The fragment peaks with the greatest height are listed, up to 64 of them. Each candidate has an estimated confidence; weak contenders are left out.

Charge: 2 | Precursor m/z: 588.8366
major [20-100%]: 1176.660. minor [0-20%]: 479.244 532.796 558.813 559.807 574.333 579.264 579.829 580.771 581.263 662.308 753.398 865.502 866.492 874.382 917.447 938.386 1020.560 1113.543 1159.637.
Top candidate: RPGIGLSPSHR (prob. 0.90)
Modifications: none; Chemical formula: C50H85N19O14; Precursor mass error: +5.4 ppm; Explained intensity: 78%; Bonds covered: 4 of 10; Protein's organism: Homo sapiens; Residues whose order the peaks leave open: P2-G3, G5-S9, H10-R11
Fragment annotation: 753.398 is y7 | 866.492 is y8 | 1020.560 is y10 | 865.502 is b9 | 479.244 is y4-NH3 | 579.829 is prec-H2O++ | 1176.660 is prec

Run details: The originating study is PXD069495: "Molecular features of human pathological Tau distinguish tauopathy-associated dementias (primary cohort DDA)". The sample material stems from Homo sapiens. Conditions of this sample: material: cerebral cortex; clinical group: chronic traumatic encephalopathy; extract: sarkosyl-insoluble fraction. Protease: trypsin. Which instrument? timsTOF Pro.